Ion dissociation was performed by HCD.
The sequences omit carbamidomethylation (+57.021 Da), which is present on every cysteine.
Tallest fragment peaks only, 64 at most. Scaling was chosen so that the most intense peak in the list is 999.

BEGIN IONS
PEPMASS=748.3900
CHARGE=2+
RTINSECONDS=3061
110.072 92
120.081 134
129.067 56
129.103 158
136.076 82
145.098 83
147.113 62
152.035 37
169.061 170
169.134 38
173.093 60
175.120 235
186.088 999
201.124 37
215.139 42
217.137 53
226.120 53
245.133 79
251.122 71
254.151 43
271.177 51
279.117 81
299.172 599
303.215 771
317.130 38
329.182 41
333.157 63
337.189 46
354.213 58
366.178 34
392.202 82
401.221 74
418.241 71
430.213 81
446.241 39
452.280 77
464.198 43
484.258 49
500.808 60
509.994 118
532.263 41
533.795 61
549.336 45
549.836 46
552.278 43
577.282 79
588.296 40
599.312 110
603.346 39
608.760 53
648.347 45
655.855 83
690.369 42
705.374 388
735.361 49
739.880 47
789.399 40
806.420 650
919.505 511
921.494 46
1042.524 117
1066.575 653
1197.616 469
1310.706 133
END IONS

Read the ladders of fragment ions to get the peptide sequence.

Given a precursor m/z of 748.3900 and a charge of 2+, the neutral mass equals 1494.765 Da.

Take water plus a proton (19.018) as the start and read the y series from the C-terminus:
y1 175.120: +156.102 = R
y2 303.215: +128.095 = K
y3 418.241: +115.026 = D
y5 648.347: +230.106 = perhaps E + T, or M + V (order unknown)
y6 705.374: +57.027 = G
y7 806.420: +101.046 = T
y8 919.505: +113.085 = L/I
y9 1066.575: +147.070 = F
y10 1197.616: +131.041 = M
y11 1310.706: +113.090 = L/I
Difference between MH+ and the last y ion: 185.07 = perhaps A + N, or G + Q (order unknown)

From a start of one proton (1.007), the b ions read from the N-terminal end:
b2 186.088: +185.081 = perhaps A + N, or G + Q (order unknown)
b3 299.172: +113.084 = L/I
b4 430.213: +131.041 = M
b5 577.282: +147.069 = F
b6 690.369: +113.087 = L/I

So far the sequence reads <185.081>LMFLTG<230.106>DKR, with masses in place of the unread parts. I and L are not distinguished.

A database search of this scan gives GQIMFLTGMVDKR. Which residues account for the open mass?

- GQ: calculated 185.080, observed 185.081
- MV: calculated 230.109, observed 230.106
The peptide's calculated mass is 1494.769 Da.

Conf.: 0.99
Peaks accounted for:
b2	186.09
y2	303.22
y9	1066.58
y7	806.42
b3	299.17
y8	919.51
y10	1197.62
y6	705.37
y1	175.12
b2-NH3	169.06
imm F	120.08
y11	1310.71
y10²⁺	599.31
y11²⁺	655.86
int(IMF)	392.20
b4	430.21
int(MF)	279.12
b5	577.28
int(IM)	245.13
y3	418.24
int(MF-CO)	251.12
y9²⁺	533.80
int(IM-CO)	217.14
a3	271.18
prec-NH3²⁺	739.88
y5	648.35
int(LT)	215.14
b6	690.37
y7-NH3	789.40